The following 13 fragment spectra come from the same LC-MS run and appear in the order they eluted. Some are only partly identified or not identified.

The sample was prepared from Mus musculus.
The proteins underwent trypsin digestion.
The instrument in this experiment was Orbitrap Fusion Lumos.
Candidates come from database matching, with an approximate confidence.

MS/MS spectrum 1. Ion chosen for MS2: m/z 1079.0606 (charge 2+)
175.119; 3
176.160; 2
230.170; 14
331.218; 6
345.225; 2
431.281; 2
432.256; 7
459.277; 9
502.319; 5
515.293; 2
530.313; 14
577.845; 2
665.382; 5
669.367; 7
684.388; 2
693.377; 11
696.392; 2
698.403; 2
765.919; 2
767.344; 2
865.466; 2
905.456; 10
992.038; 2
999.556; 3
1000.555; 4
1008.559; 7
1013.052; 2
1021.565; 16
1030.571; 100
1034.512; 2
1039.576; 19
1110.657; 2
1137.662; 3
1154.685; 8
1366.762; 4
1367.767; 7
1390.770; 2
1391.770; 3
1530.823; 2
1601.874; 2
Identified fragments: 175.12 is y1, 230.17 is cleaved tag, 331.22 is b1, 345.23 is y3, 431.28 is a2, 432.26 is y4, 459.28 is b2, 502.32 is a3, 515.29 is y5-H3PO4, 530.31 is b3, 577.85 is y9-H3PO4 2+, 665.38 is a4, 669.37 is y7-H3PO4, 693.38 is b4, 698.40 is int(PDQK[+229.1629]), 767.34 is y7, 905.46 is b6, 1154.69 is y9-H3PO4, 1366.76 is y11-H3PO4, 1390.77 is b8
Proposed peptides:
#1 [+229.1629]-TQAYPDQK[+229.1629]PGT[+79.9663]SGLR (95%)
#2 [+229.1629]-TQAYPDQK[+229.1629]PGTS[+79.9663]GLR (5%)
Too few site-determining ions to place the modification firmly.

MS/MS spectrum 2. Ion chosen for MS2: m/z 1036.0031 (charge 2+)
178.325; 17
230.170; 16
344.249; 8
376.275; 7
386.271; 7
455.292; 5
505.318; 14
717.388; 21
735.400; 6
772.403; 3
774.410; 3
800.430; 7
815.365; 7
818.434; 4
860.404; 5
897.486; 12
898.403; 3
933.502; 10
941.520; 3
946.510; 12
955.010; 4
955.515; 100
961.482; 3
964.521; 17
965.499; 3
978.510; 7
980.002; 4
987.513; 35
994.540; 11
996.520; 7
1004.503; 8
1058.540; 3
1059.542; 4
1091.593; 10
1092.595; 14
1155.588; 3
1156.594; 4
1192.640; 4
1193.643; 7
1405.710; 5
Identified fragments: 230.17 is cleaved tag, 376.28 is y1, 386.27 is b1, 455.29 is b2-H3PO4, 505.32 is y2, 717.39 is b4-H3PO4, 800.43 is y5-CH4SO, 815.37 is b4, 818.43 is b5-H3PO4, 897.49 is y6-CH4SO, 898.40 is b5-H2O, 961.48 is y6, 994.54 is y7-CH4SO, 1058.54 is y7, 1059.54 is y7 iso1, 1091.59 is y8-CH4SO, 1155.59 is y8, 1192.64 is y9-CH4SO
Proposed peptides:
#1 [+229.1629]-RS[+79.9663]FDTPPPPM[+15.9949]DEK[+229.1629] (90%)
#2 [+229.1629]-RSFDT[+79.9663]PPPPM[+15.9949]DEK[+229.1629] (5%)
Too few site-determining ions to place the modification firmly.

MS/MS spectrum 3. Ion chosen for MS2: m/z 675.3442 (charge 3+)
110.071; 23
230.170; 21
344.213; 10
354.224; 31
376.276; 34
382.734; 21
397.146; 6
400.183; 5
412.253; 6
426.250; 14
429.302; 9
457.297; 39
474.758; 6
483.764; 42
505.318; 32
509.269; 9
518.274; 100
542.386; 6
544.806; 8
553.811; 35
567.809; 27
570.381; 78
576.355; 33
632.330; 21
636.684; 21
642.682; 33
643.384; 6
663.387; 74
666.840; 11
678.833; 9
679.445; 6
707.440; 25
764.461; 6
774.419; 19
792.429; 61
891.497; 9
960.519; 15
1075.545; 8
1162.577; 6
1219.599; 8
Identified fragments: 110.07 is immonium H, 230.17 is cleaved tag, 344.21 is b1, 354.22 is b4 2+, 376.28 is y1, 382.73 is b5 2+, 397.15 is int(HGSD), 426.25 is b6 2+, 429.30 is a2, 457.30 is b2, 474.76 is b7-H2O 2+, 483.76 is b7 2+, 505.32 is y2, 518.27 is b8-H3PO4 2+, 542.39 is a3, 567.81 is b9-H3PO4 2+, 570.38 is b3, 576.36 is y3, 632.33 is b10-H3PO4 2+, 642.68 is precursor-H3PO4 3+, 663.39 is y4, 678.83 is y11-H3PO4 2+, 679.45 is a4, 707.44 is b4, 764.46 is b5, 774.42 is y5-H2O, 792.43 is y5, 891.50 is y6, 960.52 is y7-H3PO4, 1075.55 is y8-H3PO4, 1162.58 is y9-H3PO4, 1219.60 is y10-H3PO4
Proposed peptides:
#1 [+229.1629]-NIIHGSDS[+79.9663]VESAEK[+229.1629] (99%)

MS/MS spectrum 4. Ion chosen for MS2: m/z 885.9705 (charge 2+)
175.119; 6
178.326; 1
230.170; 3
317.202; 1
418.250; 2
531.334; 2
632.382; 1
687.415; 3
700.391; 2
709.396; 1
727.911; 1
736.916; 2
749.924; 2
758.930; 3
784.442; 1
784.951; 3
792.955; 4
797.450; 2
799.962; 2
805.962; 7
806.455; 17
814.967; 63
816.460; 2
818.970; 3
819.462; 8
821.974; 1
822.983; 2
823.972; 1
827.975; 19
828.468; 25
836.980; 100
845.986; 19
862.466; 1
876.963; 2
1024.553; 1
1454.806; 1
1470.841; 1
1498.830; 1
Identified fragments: 175.12 is y1, 230.17 is cleaved tag, 317.20 is b1, 418.25 is b2, 531.33 is b3, 632.38 is b4, 687.42 is y6, 700.39 is b11-H3PO4 2+, 749.92 is b12-H3PO4 2+, 816.46 is y7, 836.98 is precursor-H3PO4 2+, 876.96 is precursor-H2O 2+, 1498.83 is b12-H3PO4
Proposed peptides:
#1 [+229.1629]-STITS[+79.9663]REIQTAVR (95%)

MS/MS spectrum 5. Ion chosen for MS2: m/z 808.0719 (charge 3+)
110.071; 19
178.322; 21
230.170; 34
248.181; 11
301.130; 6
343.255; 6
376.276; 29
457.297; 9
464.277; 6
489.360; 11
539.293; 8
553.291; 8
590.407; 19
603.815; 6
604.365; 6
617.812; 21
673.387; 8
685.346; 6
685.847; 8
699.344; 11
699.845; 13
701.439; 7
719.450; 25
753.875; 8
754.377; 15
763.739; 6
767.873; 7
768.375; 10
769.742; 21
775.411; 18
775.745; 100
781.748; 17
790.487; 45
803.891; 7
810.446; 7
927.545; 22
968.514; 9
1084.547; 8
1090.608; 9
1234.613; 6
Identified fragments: 110.07 is immonium H, 230.17 is cleaved tag, 301.13 is int(YH), 343.26 is b1, 376.28 is y1, 457.30 is b2, 464.28 is y6 2+, 489.36 is y2, 553.29 is b8-H3PO4 2+, 590.41 is y3, 604.37 is b3, 617.81 is b9-H3PO4 2+, 673.39 is b4-H3PO4, 699.34 is b10-H3PO4 2+, 699.85 is b10-H3PO4 2+ iso1, 701.44 is y4-H2O, 719.45 is y4, 767.87 is b11-H3PO4 2+, 768.38 is b11-H3PO4 2+ iso1, 775.41 is precursor-H3PO4 3+, 790.49 is y5, 810.45 is b5-H3PO4, 927.55 is y6, 968.51 is b7-H3PO4, 1090.61 is y7, 1234.61 is b9-H3PO4
Proposed peptides:
#1 [+229.1629]-LNFS[+79.9663]HGTHEYHAETIK[+229.1629] (80%)
#2 [+229.1629]-LNFSHGT[+79.9663]HEYHAETIK[+229.1629] (15%)
Too few site-determining ions to place the modification firmly.

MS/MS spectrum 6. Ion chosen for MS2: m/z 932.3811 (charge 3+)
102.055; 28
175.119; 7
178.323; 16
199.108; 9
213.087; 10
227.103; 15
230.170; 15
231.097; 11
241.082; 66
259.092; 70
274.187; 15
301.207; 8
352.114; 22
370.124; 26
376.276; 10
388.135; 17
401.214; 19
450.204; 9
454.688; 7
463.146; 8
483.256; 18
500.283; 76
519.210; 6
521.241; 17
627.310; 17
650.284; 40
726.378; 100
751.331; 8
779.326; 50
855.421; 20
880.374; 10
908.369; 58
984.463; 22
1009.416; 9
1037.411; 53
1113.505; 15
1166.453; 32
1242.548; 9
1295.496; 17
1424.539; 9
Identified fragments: 102.06 is immonium E, 199.11 is int(EP-CO), 227.10 is int(EP), 230.17 is cleaved tag, 231.10 is int(EE-CO), 241.08 is int(EE-H2O), 259.09 is int(EE), 274.19 is y2, 301.21 is b1, 370.12 is int(EEE-H2O), 388.14 is int(EEE), 450.20 is b2, 483.26 is y4-NH3, 500.28 is y4, 521.24 is b3, 650.28 is b4, 726.38 is y6, 751.33 is a5, 779.33 is b5, 855.42 is y7, 880.37 is a6, 908.37 is b6, 984.46 is y8, 1009.42 is a7, 1037.41 is b7, 1113.51 is y9, 1166.45 is b8, 1242.55 is y10, 1295.50 is b9, 1424.54 is b10
Proposed peptides:
#1 [+229.1629]-AC[+45.9877]AEEEEEEEEEEEEPEPERV (99%)

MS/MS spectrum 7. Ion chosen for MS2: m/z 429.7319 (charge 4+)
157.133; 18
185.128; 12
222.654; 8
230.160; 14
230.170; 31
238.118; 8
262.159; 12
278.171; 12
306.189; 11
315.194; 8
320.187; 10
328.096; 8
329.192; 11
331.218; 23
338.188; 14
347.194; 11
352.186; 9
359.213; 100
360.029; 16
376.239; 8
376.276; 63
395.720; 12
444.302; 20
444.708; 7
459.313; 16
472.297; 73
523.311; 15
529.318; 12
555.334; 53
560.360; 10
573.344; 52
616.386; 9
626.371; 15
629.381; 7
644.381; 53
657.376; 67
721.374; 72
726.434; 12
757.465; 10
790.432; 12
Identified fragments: 157.13 is int(AL-CO), 185.13 is int(AL), 230.16 is y2-CH4SO 2+, 230.17 is cleaved tag, 262.16 is y2 2+, 331.22 is a1, 347.19 is y4-H3PO4 2+, 359.21 is b1, 376.28 is y1, 395.72 is y5-H3PO4 2+, 444.30 is a2, 444.71 is y5 2+, 459.31 is y2-CH4SO, 472.30 is b2, 523.31 is y2, 555.33 is b3-H2O, 560.36 is y3-CH4SO, 573.34 is b3, 616.39 is a4, 626.37 is b4-H2O, 644.38 is b4, 757.47 is b5, 790.43 is y5-H3PO4
Proposed peptides:
#1 [+229.1629]-EITALAPS[+79.9663]TM[+15.9949]K[+229.1629] (70%)
#2 [+229.1629]-EITALAPST[+79.9663]M[+15.9949]K[+229.1629] (25%)
Too few site-determining ions to place the modification firmly.

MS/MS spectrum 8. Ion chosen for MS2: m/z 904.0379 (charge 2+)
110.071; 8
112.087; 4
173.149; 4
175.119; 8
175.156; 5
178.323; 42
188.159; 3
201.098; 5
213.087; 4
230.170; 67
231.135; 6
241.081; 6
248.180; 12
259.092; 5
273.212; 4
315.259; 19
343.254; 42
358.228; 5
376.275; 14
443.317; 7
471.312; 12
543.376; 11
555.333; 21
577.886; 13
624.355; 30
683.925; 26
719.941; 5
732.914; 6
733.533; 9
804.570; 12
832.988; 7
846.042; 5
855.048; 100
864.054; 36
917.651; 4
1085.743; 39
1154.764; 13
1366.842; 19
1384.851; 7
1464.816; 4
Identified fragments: 213.09 is int(PD), 230.17 is cleaved tag, 315.26 is a1, 343.25 is b1, 376.28 is y1, 543.38 is y6 2+, 555.33 is b3, 577.89 is y7-H3PO4 2+, 624.36 is b4-H3PO4, 683.93 is y9-H3PO4 2+, 732.91 is y9 2+, 733.53 is y2, 804.57 is y3, 855.05 is precursor-H3PO4 2+, 917.65 is y4, 1085.74 is y6, 1154.76 is y7-H3PO4, 1366.84 is y9-H3PO4, 1464.82 is y9
Proposed peptides:
#1 [+229.1629]-LPDS[+79.9663]PALAK[+229.1629]K[+229.1629] (99%)

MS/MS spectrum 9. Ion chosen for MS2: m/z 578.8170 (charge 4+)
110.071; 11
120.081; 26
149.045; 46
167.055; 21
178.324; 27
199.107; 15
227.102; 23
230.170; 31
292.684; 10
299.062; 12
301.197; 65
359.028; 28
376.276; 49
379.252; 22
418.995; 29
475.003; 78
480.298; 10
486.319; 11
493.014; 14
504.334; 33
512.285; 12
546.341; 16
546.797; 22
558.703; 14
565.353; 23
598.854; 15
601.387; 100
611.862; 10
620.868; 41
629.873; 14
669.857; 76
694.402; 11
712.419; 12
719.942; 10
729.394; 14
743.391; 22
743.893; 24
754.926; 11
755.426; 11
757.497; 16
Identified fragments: 120.08 is immonium F, 199.11 is int(PE-CO), 227.10 is int(PE), 230.17 is cleaved tag, 292.68 is y3-NH3 2+, 301.20 is y3 2+, 376.28 is y1, 379.25 is b3-H3PO4 2+, 504.33 is y2, 512.29 is b5 2+, 546.80 is b6-H2O 2+, 601.39 is y3, 620.87 is b8-H3PO4 2+, 669.86 is b8 2+, 694.40 is b9-H3PO4 2+, 712.42 is y4-H2O, 729.39 is y11 2+, 743.39 is b9 2+, 743.89 is b9 2+ iso1, 757.50 is b3-H3PO4
Proposed peptides:
#1 [+229.1629]-K[+229.1629]TS[+79.9663]PASLDFPEPQK[+229.1629] (90%)
#2 [+229.1629]-K[+229.1629]T[+79.9663]SPASLDFPEPQK[+229.1629] (10%)
Too few site-determining ions to place the modification firmly.

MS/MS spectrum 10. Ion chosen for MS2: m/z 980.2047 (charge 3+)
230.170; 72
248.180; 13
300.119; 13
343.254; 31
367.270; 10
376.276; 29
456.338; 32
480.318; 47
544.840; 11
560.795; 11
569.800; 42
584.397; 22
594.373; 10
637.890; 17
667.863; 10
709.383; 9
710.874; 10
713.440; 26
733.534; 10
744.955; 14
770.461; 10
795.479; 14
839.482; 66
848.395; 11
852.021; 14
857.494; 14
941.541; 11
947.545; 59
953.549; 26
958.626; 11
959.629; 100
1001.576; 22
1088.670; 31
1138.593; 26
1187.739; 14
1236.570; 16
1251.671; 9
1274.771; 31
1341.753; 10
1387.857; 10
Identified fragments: 230.17 is cleaved tag, 300.12 is int(PSD), 343.25 is b1, 367.27 is y2 2+, 376.28 is y1, 456.34 is b2, 480.32 is y4 2+, 544.84 is y5 2+, 584.40 is b3, 594.37 is y6 2+, 637.89 is y7 2+, 713.44 is b4, 733.53 is y2, 744.96 is y9 2+, 770.46 is b5, 795.48 is y10 2+, 839.48 is b6-H3PO4, 852.02 is y11 2+, 947.55 is precursor-H3PO4 3+, 959.63 is y4, 1001.58 is y14 2+, 1088.67 is y5, 1138.59 is b9-H3PO4, 1187.74 is y6, 1236.57 is b9, 1251.67 is b10-H3PO4, 1274.77 is y7, 1387.86 is y8
Proposed peptides:
#1 [+229.1629]-LLQEGS[+79.9663]PSDITTLSVEPEK[+229.1629]K[+229.1629] (85%)
#2 [+229.1629]-LLQEGSPS[+79.9663]DITTLSVEPEK[+229.1629]K[+229.1629] (15%)
Too few site-determining ions to place the modification firmly.

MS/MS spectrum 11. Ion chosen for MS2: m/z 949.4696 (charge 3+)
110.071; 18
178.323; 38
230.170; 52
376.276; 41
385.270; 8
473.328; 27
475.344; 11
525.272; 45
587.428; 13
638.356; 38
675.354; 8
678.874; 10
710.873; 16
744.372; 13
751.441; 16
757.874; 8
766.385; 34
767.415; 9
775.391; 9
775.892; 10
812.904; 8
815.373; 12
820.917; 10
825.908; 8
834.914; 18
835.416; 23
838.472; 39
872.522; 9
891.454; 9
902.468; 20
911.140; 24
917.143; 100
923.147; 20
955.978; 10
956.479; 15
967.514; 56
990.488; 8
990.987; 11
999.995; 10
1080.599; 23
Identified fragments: 110.07 is immonium H, 230.17 is cleaved tag, 376.28 is y1, 525.27 is y2, 587.43 is b1, 638.36 is y3, 751.44 is y4, 766.39 is b10-H3PO4 2+, 815.37 is b10 2+, 834.91 is b11-H3PO4 2+, 835.42 is b11-H3PO4 2+ iso1, 838.47 is y5, 872.52 is b4-H3PO4, 891.45 is b12-H3PO4 2+, 955.98 is b13-H3PO4 2+, 956.48 is b13-H3PO4 2+ iso1, 967.51 is y6, 1080.60 is y7
Proposed peptides:
#1 [+229.1629]-K[+229.1629]TS[+79.9663]DANETEDHLESLIC[+45.9877]K[+229.1629] (70%)
#2 [+229.1629]-K[+229.1629]T[+79.9663]SDANETEDHLESLIC[+45.9877]K[+229.1629] (20%)
#3 [+229.1629]-K[+229.1629]TSDANET[+79.9663]EDHLESLIC[+45.9877]K[+229.1629] (5%)
Too few site-determining ions to place the modification firmly.

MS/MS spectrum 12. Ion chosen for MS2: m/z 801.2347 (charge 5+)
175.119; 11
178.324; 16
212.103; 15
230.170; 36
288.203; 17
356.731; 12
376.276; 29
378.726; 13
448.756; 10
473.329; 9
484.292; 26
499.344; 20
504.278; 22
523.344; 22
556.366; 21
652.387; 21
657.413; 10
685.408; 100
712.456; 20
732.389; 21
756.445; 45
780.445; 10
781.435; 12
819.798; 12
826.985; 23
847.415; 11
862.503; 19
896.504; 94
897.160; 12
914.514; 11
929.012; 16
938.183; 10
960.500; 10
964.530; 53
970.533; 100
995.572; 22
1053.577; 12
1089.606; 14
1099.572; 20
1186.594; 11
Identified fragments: 175.12 is y1, 230.17 is cleaved tag, 288.20 is y2, 499.34 is b3, 504.28 is y4, 556.37 is b4, 657.41 is a5, 685.41 is b5, 712.46 is int(PGTVK[+229.1629]), 732.39 is y6, 756.45 is b6, 847.42 is y7, 896.50 is b8-H3PO4, 929.01 is y14 2+, 938.18 is y21 3+, 960.50 is y8, 970.53 is y22 3+, 995.57 is b9-H3PO4, 1099.57 is y17 2+, 1186.59 is y10
Proposed peptides:
#1 [+229.1629]-VGLGEAAS[+79.9663]VPGTVK[+229.1629]PEDK[+229.1629]LEAPELDLDSELR (65%)
#2 [+229.1629]-VGLGEAASVPGT[+79.9663]VK[+229.1629]PEDK[+229.1629]LEAPELDLDSELR (35%)
Too few site-determining ions to place the modification firmly.

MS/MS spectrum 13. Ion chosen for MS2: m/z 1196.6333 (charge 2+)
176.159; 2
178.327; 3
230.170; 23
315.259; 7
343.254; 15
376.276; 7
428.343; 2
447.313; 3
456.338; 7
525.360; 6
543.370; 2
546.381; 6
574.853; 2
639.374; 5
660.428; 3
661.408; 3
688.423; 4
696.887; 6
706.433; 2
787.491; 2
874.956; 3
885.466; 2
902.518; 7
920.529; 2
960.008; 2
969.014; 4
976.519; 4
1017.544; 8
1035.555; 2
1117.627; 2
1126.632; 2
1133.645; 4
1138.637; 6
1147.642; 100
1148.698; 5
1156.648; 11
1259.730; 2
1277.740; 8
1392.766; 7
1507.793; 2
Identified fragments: 230.17 is cleaved tag, 315.26 is a1, 343.25 is b1, 376.28 is y1, 428.34 is a2, 447.31 is y2, 456.34 is b2, 525.36 is b3-H3PO4, 546.38 is y3, 574.85 is y8 2+, 639.37 is y9 2+, 661.41 is y4, 688.42 is b4-H3PO4, 696.89 is y10 2+, 787.49 is b5-H3PO4, 874.96 is b13-H3PO4 2+, 885.47 is b5, 902.52 is b6-H3PO4, 960.01 is b15-H3PO4 2+, 976.52 is y15-H3PO4 2+, 1017.54 is b7-H3PO4, 1147.64 is precursor-H3PO4 2+, 1148.70 is y8, 1259.73 is y9-H2O, 1277.74 is y9, 1392.77 is y10, 1507.79 is y11
Proposed peptides:
#1 [+229.1629]-LLS[+79.9663]YVDDEAFIRDVAK[+229.1629] (99%)